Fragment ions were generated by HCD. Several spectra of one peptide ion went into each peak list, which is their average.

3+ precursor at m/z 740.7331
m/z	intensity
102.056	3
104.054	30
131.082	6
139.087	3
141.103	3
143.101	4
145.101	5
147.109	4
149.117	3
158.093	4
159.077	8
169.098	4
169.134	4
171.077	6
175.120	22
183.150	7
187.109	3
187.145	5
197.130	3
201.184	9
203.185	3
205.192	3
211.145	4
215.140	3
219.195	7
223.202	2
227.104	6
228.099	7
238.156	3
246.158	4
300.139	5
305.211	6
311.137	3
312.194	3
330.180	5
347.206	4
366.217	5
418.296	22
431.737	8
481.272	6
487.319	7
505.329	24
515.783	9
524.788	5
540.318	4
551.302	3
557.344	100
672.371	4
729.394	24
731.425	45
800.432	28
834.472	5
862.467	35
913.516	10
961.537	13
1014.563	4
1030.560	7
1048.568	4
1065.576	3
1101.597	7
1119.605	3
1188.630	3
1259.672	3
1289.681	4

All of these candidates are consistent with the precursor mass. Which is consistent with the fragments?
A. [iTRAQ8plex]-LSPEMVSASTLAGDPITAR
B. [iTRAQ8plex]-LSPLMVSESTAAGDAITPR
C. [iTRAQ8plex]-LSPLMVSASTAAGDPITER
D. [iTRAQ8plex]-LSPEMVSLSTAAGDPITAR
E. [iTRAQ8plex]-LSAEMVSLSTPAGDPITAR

Choose A, [iTRAQ8plex]-LSPEMVSASTLAGDPITAR. Ion types: b and y; matched: 19 for A, 9 for B, 4 for C, 14 for D and 9 for E.

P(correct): 99%
Assignments:
| m/z | ion |
|---|---|
| 175.120 | y1 |
| 246.158 | y2 |
| 347.206 | y3 |
| 557.344 | y5 |
| 672.371 | y6 |
| 729.394 | y7 |
| 800.432 | y8 |
| 913.516 | y9 |
| 1014.563 | y10 |
| 1101.597 | y11 |
| 551.302 | y11(2+) |
| 1259.672 | y13 |
| 418.296 | b1 |
| 505.329 | b2 |
| 731.425 | b4 |
| 862.467 | b5 |
| 961.537 | b6 |
| 1048.568 | b7 |
| 1119.605 | b8 |
| 158.093 | y1-NH3 |
| 330.180 | y3-NH3 |
| 540.318 | y5-NH3 |
| 487.319 | b2-H2O |
| 1030.560 | b7-H2O |
| 1188.630 | b9-H2O |
| 1289.681 | b10-H2O |
| 834.472 | a5 |
| 131.082 | internal SA-CO |
| 159.077 | internal SA |
| 169.098 | internal VS-H2O |
| 183.150 | internal PI-CO |
| 187.109 | internal VS |
| 187.145 | internal TL-CO |
| 197.130 | internal TL-H2O |
| 211.145 | internal PI |
| 215.140 | internal TL |
| 227.104 | internal PE |
| 312.194 | internal PIT |
| 102.056 | Imm-E |
| 104.054 | Imm-M |
| 305.211 | whole tag |